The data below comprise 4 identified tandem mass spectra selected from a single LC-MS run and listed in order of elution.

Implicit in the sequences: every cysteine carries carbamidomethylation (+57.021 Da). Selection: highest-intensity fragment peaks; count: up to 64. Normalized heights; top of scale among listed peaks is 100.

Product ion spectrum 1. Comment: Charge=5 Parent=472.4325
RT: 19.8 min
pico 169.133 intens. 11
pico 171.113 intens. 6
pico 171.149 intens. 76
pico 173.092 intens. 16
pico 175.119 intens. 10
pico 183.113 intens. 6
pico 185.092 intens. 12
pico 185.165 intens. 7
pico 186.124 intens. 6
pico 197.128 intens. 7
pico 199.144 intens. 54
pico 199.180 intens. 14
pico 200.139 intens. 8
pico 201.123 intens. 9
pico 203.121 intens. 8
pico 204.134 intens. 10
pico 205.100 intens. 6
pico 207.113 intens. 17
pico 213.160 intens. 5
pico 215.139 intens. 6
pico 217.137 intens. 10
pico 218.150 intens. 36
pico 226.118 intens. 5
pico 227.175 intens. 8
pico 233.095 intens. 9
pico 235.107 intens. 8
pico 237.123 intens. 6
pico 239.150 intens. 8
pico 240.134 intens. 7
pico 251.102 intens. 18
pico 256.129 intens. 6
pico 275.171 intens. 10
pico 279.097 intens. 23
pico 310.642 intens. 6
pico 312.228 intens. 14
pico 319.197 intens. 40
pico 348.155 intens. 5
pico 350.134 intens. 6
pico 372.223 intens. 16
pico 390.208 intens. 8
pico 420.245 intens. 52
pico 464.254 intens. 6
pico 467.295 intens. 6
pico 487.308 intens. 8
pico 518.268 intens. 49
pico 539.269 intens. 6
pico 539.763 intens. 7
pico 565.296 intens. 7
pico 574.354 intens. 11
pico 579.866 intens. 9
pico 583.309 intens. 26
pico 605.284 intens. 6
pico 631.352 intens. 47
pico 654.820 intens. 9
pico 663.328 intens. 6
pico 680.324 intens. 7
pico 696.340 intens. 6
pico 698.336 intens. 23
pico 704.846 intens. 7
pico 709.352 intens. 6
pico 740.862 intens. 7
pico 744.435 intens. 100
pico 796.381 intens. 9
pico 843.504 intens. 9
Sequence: QKDEHDKITMVTAYDYTTAK (strong, 90%)
Modified residues: none
Mass error: +2.2 ppm
Cleavages seen: 6 of 19
From protein: 3-methyl-2-oxobutanoate hydroxymethyltransferase (panB, C7GCJ1)
Position in protein: 13-32
Protein's organism: Roseburia intestinalis
Interpreted peaks:
pico 169.133 intens. 11 unknown
pico 171.113 intens. 6 unknown
pico 171.149 intens. 76 unknown
pico 173.092 intens. 16 unknown
pico 175.119 intens. 10 unknown
pico 183.113 intens. 6 unknown
pico 185.092 intens. 12 unknown
pico 185.165 intens. 7 unknown
pico 186.124 intens. 6 unknown
pico 197.128 intens. 7 unknown
pico 199.144 intens. 54 unknown
pico 199.180 intens. 14 unknown
pico 200.139 intens. 8 y2-H2O
pico 201.123 intens. 9 y2-NH3
pico 203.121 intens. 8 unknown
pico 204.134 intens. 10 unknown
pico 205.100 intens. 6 unknown
pico 207.113 intens. 17 unknown
pico 213.160 intens. 5 unknown
pico 215.139 intens. 6 unknown
pico 217.137 intens. 10 unknown
pico 218.150 intens. 36 y2
pico 226.118 intens. 5 unknown
pico 227.175 intens. 8 unknown
pico 233.095 intens. 9 unknown
pico 235.107 intens. 8 unknown
pico 237.123 intens. 6 unknown
pico 239.150 intens. 8 b2-H2O
pico 240.134 intens. 7 b2-NH3
pico 251.102 intens. 18 unknown
pico 256.129 intens. 6 unknown
pico 275.171 intens. 10 unknown
pico 279.097 intens. 23 unknown
pico 310.642 intens. 6 b5-H2O++
pico 312.228 intens. 14 unknown
pico 319.197 intens. 40 y3
pico 348.155 intens. 5 unknown
pico 350.134 intens. 6 AYD internal
pico 372.223 intens. 16 unknown
pico 390.208 intens. 8 unknown
pico 420.245 intens. 52 y4
pico 464.254 intens. 6 unknown
pico 467.295 intens. 6 unknown
pico 487.308 intens. 8 unknown
pico 518.268 intens. 49 unknown
pico 539.269 intens. 6 b9-H2O++
pico 539.763 intens. 7 b9-NH3++
pico 565.296 intens. 7 y5-H2O
pico 574.354 intens. 11 unknown
pico 579.866 intens. 9 unknown
pico 583.309 intens. 26 y5
pico 605.284 intens. 6 b10-NH3++
pico 631.352 intens. 47 unknown
pico 654.820 intens. 9 b11-NH3++
pico 663.328 intens. 6 b11++
pico 680.324 intens. 7 y6-H2O
pico 696.340 intens. 6 unknown
pico 698.336 intens. 23 y6
pico 704.846 intens. 7 b12-H2O++
pico 709.352 intens. 6 unknown
pico 740.862 intens. 7 b13-NH3++
pico 744.435 intens. 100 unknown
pico 796.381 intens. 9 unknown
pico 843.504 intens. 9 unknown

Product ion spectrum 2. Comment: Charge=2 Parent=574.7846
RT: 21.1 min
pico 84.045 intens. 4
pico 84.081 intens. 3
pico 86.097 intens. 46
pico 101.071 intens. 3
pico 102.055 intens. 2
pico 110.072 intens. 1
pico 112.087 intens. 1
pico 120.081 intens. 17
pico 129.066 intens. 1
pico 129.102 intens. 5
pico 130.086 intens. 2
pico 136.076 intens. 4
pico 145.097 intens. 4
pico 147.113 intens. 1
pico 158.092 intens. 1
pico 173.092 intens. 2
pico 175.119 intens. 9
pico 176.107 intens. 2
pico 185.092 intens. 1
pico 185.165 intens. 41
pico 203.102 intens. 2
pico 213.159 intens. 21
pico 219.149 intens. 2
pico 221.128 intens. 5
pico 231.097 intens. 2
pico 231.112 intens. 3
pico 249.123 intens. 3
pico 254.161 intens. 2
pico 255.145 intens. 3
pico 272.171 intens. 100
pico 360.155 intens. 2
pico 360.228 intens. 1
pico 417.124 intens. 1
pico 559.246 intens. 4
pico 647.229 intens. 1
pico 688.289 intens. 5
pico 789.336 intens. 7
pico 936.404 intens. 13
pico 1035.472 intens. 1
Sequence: IVFTEGDDPR (very strong, 99%)
Modified residues: none
Mass error: +3.2 ppm
Cleavages seen: 7 of 9
From protein: Phosphate acetyltransferase (pta, C7GFE6)
Position in protein: 37-46
Protein's organism: Roseburia intestinalis
Interpreted peaks:
pico 84.045 intens. 4 Imm-E-H2O
pico 84.081 intens. 3 unknown
pico 86.097 intens. 46 Imm-L/I
pico 101.071 intens. 3 unknown
pico 102.055 intens. 2 Imm-E
pico 110.072 intens. 1 unknown
pico 112.087 intens. 1 Imm-R-NH3
pico 120.081 intens. 17 Imm-F
pico 129.066 intens. 1 unknown
pico 129.102 intens. 5 unknown
pico 130.086 intens. 2 unknown
pico 136.076 intens. 4 unknown
pico 145.097 intens. 4 unknown
pico 147.113 intens. 1 unknown
pico 158.092 intens. 1 y1-NH3
pico 173.092 intens. 2 unknown
pico 175.119 intens. 9 y1
pico 176.107 intens. 2 unknown
pico 185.092 intens. 1 unknown
pico 185.165 intens. 41 a2
pico 203.102 intens. 2 TE-CO internal
pico 213.159 intens. 21 b2
pico 219.149 intens. 2 unknown
pico 221.128 intens. 5 FT-CO internal
pico 231.097 intens. 2 TE internal
pico 231.112 intens. 3 FT-H2O internal
pico 249.123 intens. 3 FT internal
pico 254.161 intens. 2 y2-H2O
pico 255.145 intens. 3 y2-NH3
pico 272.171 intens. 100 y2
pico 360.155 intens. 2 unknown
pico 360.228 intens. 1 b3
pico 417.124 intens. 1 EGDD internal
pico 559.246 intens. 4 y5
pico 647.229 intens. 1 unknown
pico 688.289 intens. 5 y6
pico 789.336 intens. 7 y7
pico 936.404 intens. 13 y8
pico 1035.472 intens. 1 y9

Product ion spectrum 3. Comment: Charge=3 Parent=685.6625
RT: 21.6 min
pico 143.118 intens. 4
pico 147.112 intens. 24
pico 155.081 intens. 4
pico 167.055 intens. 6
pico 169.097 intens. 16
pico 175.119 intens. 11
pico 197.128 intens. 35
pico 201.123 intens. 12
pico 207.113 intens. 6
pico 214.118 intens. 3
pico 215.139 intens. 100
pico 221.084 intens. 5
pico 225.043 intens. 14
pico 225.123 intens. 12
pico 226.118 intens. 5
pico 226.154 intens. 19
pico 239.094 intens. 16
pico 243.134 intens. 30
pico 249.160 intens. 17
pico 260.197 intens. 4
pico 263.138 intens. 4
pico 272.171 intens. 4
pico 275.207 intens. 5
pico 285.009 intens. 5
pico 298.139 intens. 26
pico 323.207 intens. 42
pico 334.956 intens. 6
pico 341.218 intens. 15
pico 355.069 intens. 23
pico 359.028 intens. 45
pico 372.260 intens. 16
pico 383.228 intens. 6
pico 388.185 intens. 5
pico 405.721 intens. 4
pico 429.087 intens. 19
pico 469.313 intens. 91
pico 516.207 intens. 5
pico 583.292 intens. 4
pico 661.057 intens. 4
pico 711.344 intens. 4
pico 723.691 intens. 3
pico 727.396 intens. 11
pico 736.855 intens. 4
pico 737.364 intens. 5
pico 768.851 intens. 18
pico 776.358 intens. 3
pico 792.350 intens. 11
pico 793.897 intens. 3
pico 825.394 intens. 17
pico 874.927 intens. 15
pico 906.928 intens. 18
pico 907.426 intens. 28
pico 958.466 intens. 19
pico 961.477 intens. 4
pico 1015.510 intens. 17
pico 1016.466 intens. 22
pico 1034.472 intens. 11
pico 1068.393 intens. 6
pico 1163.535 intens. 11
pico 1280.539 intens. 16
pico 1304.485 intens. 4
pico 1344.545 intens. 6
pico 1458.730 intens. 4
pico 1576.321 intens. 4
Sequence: ELYIDREDFM[Oxidation]EEPPKK (very strong, 99%)
Modified residues: oxidation on M10
Mass error: -0.5 ppm
Cleavages seen: 10 of 15
From protein: Glutamine--tRNA ligase (glnS, C7GGI6)
Position in protein: 392-407
Protein's organism: Roseburia intestinalis
Interpreted peaks:
pico 143.118 intens. 4 unknown
pico 147.112 intens. 24 y1
pico 155.081 intens. 4 unknown
pico 167.055 intens. 6 unknown
pico 169.097 intens. 16 unknown
pico 175.119 intens. 11 unknown
pico 197.128 intens. 35 unknown
pico 201.123 intens. 12 unknown
pico 207.113 intens. 6 unknown
pico 214.118 intens. 3 unknown
pico 215.139 intens. 100 a2
pico 221.084 intens. 5 unknown
pico 225.043 intens. 14 unknown
pico 225.123 intens. 12 b2-H2O
pico 226.118 intens. 5 unknown
pico 226.154 intens. 19 PK internal
pico 239.094 intens. 16 unknown
pico 243.134 intens. 30 b2
pico 249.160 intens. 17 unknown
pico 260.197 intens. 4 unknown
pico 263.138 intens. 4 unknown
pico 272.171 intens. 4 unknown
pico 275.207 intens. 5 y2
pico 285.009 intens. 5 unknown
pico 298.139 intens. 26 unknown
pico 323.207 intens. 42 PPK internal
pico 334.956 intens. 6 unknown
pico 341.218 intens. 15 unknown
pico 355.069 intens. 23 unknown
pico 359.028 intens. 45 unknown
pico 372.260 intens. 16 y3
pico 383.228 intens. 6 unknown
pico 388.185 intens. 5 b3-H2O
pico 405.721 intens. 4 unknown
pico 429.087 intens. 19 unknown
pico 469.313 intens. 91 y4
pico 516.207 intens. 5 DRED internal
pico 583.292 intens. 4 unknown
pico 661.057 intens. 4 unknown
pico 711.344 intens. 4 y11++
pico 723.691 intens. 3 unknown
pico 727.396 intens. 11 y6
pico 736.855 intens. 4 y12-CH4SO++
pico 737.364 intens. 5 unknown
pico 768.851 intens. 18 y12++
pico 776.358 intens. 3 unknown
pico 792.350 intens. 11 unknown
pico 793.897 intens. 3 unknown
pico 825.394 intens. 17 y13++
pico 874.927 intens. 15 y14-CH4SO++
pico 906.928 intens. 18 y14++
pico 907.426 intens. 28 y14++ iso1
pico 958.466 intens. 19 unknown
pico 961.477 intens. 4 unknown
pico 1015.510 intens. 17 unknown
pico 1016.466 intens. 22 b8-H2O
pico 1034.472 intens. 11 b8
pico 1068.393 intens. 6 unknown
pico 1163.535 intens. 11 b9-H2O
pico 1280.539 intens. 16 unknown
pico 1304.485 intens. 4 unknown
pico 1344.545 intens. 6 unknown
pico 1458.730 intens. 4 unknown
pico 1576.321 intens. 4 unknown

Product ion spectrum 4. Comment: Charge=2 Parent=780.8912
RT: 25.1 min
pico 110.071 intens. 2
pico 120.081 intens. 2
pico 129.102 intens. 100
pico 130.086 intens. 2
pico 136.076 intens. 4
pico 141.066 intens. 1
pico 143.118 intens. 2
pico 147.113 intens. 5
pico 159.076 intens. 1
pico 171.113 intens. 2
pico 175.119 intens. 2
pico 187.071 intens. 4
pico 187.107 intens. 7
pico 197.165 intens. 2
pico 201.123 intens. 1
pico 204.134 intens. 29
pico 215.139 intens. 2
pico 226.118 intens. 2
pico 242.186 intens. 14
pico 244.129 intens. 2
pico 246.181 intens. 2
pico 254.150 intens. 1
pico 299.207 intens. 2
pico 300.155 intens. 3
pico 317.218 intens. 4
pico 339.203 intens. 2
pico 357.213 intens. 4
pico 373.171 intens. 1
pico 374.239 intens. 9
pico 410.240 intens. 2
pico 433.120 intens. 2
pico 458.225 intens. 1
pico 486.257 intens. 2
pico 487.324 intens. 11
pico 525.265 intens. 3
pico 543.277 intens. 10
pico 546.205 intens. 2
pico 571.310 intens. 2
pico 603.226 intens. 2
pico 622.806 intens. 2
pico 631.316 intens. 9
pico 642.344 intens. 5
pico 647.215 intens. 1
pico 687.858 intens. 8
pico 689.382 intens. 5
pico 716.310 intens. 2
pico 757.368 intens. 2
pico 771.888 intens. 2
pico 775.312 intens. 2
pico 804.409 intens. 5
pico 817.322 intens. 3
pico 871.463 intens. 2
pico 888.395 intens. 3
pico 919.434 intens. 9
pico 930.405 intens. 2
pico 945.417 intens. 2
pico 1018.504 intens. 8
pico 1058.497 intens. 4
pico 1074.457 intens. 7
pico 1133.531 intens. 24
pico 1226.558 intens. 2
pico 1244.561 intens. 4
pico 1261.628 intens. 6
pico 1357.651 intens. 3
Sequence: VDAVASM[Oxidation]LYLDYGK (strong, 90%)
Modified residues: oxidation on M7
Mass error: +8.8 ppm
Cleavages seen: 4 of 13
From protein: 1,4-alpha-glucan branching enzyme GlgB (glgB, C7G5U8)
Position in protein: 312-325
Protein's organism: Roseburia intestinalis
Interpreted peaks:
pico 110.071 intens. 2 unknown
pico 120.081 intens. 2 unknown
pico 129.102 intens. 100 y1-H2O
pico 130.086 intens. 2 y1-NH3
pico 136.076 intens. 4 Imm-Y
pico 141.066 intens. 1 unknown
pico 143.118 intens. 2 unknown
pico 147.113 intens. 5 y1
pico 159.076 intens. 1 unknown
pico 171.113 intens. 2 unknown
pico 175.119 intens. 2 unknown
pico 187.071 intens. 4 unknown
pico 187.107 intens. 7 a2
pico 197.165 intens. 2 unknown
pico 201.123 intens. 1 unknown
pico 204.134 intens. 29 y2
pico 215.139 intens. 2 unknown
pico 226.118 intens. 2 unknown
pico 242.186 intens. 14 unknown
pico 244.129 intens. 2 unknown
pico 246.181 intens. 2 unknown
pico 254.150 intens. 1 unknown
pico 299.207 intens. 2 unknown
pico 300.155 intens. 3 unknown
pico 317.218 intens. 4 unknown
pico 339.203 intens. 2 unknown
pico 357.213 intens. 4 unknown
pico 373.171 intens. 1 unknown
pico 374.239 intens. 9 unknown
pico 410.240 intens. 2 unknown
pico 433.120 intens. 2 unknown
pico 458.225 intens. 1 unknown
pico 486.257 intens. 2 unknown
pico 487.324 intens. 11 unknown
pico 525.265 intens. 3 b6-H2O
pico 543.277 intens. 10 b6
pico 546.205 intens. 2 unknown
pico 571.310 intens. 2 unknown
pico 603.226 intens. 2 unknown
pico 622.806 intens. 2 unknown
pico 631.316 intens. 9 unknown
pico 642.344 intens. 5 unknown
pico 647.215 intens. 1 unknown
pico 687.858 intens. 8 unknown
pico 689.382 intens. 5 unknown
pico 716.310 intens. 2 unknown
pico 757.368 intens. 2 unknown
pico 771.888 intens. 2 precursor-H2O++
pico 775.312 intens. 2 unknown
pico 804.409 intens. 5 unknown
pico 817.322 intens. 3 unknown
pico 871.463 intens. 2 y7
pico 888.395 intens. 3 unknown
pico 919.434 intens. 9 unknown
pico 930.405 intens. 2 unknown
pico 945.417 intens. 2 unknown
pico 1018.504 intens. 8 y8
pico 1058.497 intens. 4 unknown
pico 1074.457 intens. 7 unknown
pico 1133.531 intens. 24 unknown
pico 1226.558 intens. 2 unknown
pico 1244.561 intens. 4 unknown
pico 1261.628 intens. 6 unknown
pico 1357.651 intens. 3 b12

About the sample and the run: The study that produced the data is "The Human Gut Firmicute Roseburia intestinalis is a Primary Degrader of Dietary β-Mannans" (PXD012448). The origin of the sample is Roseburia intestinalis L1-82. Sample conditions: strain: L1-82; genome: PRJNA30005; medium: YCFA with 0.5% glucose; time: mid-exponential phase. Protease for the digest: trypsin. Spectra were acquired by HCD fragmentation; the instrument was Q Exactive.